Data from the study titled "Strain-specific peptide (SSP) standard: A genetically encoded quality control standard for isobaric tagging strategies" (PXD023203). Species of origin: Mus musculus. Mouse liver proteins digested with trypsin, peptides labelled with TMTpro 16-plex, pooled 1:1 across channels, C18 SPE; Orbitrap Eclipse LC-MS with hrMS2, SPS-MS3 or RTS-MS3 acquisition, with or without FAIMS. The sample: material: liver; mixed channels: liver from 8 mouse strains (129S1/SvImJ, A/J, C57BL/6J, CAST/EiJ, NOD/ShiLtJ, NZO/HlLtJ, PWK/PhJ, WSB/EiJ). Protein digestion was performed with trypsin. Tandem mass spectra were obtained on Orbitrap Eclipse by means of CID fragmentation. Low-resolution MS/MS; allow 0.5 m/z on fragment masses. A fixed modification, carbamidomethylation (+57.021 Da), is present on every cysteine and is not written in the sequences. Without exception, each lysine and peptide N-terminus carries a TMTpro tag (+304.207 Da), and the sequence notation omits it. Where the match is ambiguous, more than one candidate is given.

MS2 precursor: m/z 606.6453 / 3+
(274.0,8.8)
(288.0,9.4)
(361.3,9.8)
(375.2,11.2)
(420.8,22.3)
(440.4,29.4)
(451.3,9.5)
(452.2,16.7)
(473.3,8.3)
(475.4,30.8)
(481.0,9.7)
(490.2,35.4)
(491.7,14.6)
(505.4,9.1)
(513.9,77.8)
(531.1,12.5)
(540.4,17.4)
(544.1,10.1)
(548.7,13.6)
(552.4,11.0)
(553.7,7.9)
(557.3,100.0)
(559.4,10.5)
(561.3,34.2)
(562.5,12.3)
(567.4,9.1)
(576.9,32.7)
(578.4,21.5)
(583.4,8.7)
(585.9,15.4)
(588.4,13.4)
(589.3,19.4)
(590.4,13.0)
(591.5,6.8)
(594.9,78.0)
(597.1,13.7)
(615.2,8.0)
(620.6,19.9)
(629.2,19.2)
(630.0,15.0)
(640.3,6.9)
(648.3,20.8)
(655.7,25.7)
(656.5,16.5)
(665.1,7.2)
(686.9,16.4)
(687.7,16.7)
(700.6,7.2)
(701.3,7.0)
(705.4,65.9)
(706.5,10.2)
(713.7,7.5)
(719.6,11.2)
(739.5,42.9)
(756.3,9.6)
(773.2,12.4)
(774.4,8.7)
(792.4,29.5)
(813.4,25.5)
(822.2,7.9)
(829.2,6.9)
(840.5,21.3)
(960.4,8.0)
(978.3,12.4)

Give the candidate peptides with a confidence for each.
FSTVTGESGSADTVR 99%

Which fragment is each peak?
375.2 = y3; 452.2 = b1 or y9-H2O²⁺; 473.3 = y4-NH3; 490.2 = y4; 513.9 = b7²⁺; 540.4 = y11²⁺; 557.3 = b8²⁺; 561.3 = y5; 576.9 = b9-H2O²⁺; 585.9 = b9²⁺; 629.2 = b10²⁺; 648.3 = y6; 665.1 = b11²⁺; 705.4 = y7; 706.5 = y7 iso1; 739.5 = b4; 792.4 = y8; 813.4 = b14-H2O²⁺; 840.5 = b5; 960.4 = y10-H2O